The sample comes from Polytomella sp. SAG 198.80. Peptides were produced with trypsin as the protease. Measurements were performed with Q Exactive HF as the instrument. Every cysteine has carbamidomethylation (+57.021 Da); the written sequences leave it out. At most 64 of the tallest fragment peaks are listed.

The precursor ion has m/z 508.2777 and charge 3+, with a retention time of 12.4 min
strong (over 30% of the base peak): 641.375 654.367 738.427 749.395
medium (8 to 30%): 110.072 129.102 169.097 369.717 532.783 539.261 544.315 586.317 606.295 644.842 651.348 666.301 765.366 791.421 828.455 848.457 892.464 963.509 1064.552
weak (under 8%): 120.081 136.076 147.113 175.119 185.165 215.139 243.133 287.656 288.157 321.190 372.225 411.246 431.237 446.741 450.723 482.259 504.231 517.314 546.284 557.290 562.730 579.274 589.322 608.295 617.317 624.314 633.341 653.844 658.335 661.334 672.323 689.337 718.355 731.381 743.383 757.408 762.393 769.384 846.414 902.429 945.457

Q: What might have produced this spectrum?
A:
* VEEKEGIPPIQQR (99%)

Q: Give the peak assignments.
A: 641.38 y5+; 738.43 y6+; 369.72 y6++; 544.32 y4+; 672.32 b6+; 175.12 y1+; 431.24 y3+; 321.19 y5++
Likely co-fragmented peptide: HTNISAHVSPCFR/3 at m/z 509.25, with 579.27 y4+; 624.31 b6+; 666.30 y5+; 902.43 y7+